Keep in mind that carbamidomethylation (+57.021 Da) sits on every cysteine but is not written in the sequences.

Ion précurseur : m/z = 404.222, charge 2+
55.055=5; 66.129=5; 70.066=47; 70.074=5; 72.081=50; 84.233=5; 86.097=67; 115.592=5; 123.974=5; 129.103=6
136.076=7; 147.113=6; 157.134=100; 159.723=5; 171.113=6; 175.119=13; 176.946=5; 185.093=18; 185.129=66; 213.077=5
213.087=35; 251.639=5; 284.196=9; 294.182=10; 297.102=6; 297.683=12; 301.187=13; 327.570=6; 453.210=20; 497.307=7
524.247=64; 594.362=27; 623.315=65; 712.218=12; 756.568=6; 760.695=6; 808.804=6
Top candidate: ALVAYDR
Confidence: probable, 90%
Not ruled out: nothing close
Theoretical neutral mass: 806.4287 Da
From protein: Small subunit ribosomal protein S16 (CNAG_03780, J9VFY8)
Residues: 105-111
Species: Cryptococcus neoformans
Measured neutral mass: 806.429 Da
Order not fixed by the main ion series: A1-L2, Y5-D6
Ion assignments: 175.119 -> y1, 453.210 -> y3, 524.247 -> y4, 623.315 -> y5, 185.129 -> b2, 284.196 -> b3, 157.134 -> a2, 171.113 -> int(VA), 72.081 -> imm(V), 86.097 -> imm(L/I), 136.076 -> imm(Y)

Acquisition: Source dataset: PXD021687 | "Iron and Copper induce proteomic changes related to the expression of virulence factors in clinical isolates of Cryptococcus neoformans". Biological source: Cryptococcus neoformans VNI. Sample conditions: strain: clinical isolate 2807 (VNI); material: cytoplasmic protein extract of yeast cells; medium: minimal medium. Protease for the digest: trypsin. The spectra were recorded on Q Exactive HF.